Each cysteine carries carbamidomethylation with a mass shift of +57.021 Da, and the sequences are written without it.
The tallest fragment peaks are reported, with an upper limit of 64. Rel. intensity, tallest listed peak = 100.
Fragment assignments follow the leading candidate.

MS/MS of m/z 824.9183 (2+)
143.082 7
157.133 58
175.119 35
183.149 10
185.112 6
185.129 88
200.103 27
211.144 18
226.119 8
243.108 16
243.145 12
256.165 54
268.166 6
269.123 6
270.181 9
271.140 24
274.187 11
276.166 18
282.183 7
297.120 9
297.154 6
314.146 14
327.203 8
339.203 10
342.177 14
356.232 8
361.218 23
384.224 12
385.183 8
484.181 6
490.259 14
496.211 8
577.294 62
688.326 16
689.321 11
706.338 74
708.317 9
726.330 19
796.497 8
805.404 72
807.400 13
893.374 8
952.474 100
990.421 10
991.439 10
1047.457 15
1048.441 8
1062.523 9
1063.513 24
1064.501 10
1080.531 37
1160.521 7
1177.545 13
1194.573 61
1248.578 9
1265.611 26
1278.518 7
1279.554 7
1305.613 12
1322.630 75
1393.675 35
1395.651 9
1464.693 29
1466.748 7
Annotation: 175.119: y1+ +R, 274.187: y2+ +V, 361.218: y3+ +S, 490.259: y4+ +E, 577.294: y5+ +S, 706.338: y6+ +E, 805.404: y7+ +V, 952.474: y8+ +F, 1080.531: y9+ +Q, 1194.573: y10+ +N, 1265.611: y11+ +A, 1322.630: y12+ +G, 1393.675: y13+ +A, 1464.693: y14+ +A, 185.129: b2+ +AL, 256.165: b3+ +A, 327.203: b4+ +A, 384.224: b5+ +G, 688.326: y6-H2O+, 1062.523: y9-H2O+, 1063.513: y9-NH3+, 1177.545: y10-NH3+, 1248.578: y11-NH3+, 1305.613: y12-NH3+, 157.133: a2+, 356.232: a5+, 143.082: AA internal, 200.103: AAG internal, 243.108: NQ internal, 271.140: AAGA internal, 314.146: ANQ internal
Plausible peptides:
  ALAAGANQFVESESVR, 0.99
Chemical formula: C70H113N21O25
Theoretical neutral mass: 1647.8216 Da
Matched intensity: 77%
Backbone bonds with an ion: 14 of 15
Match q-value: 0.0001
Protein's organism: Madurella mycetomatis
Measured neutral mass: 1647.822 Da

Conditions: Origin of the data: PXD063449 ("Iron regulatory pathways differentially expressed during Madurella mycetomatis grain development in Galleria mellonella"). Origin (species): Madurella mycetomatis. Recorded for this sample: strain: MM55; material: mycelia; treatment: iron limitation; time: 7 days; medium: iron-deplete yeast nitrogen base with glucose and glutamine, pH 6.5; extract: SDS lysate, FASP tryptic digest. The digest was prepared with trypsin. Data were collected with HCD fragmentation on Q Exactive.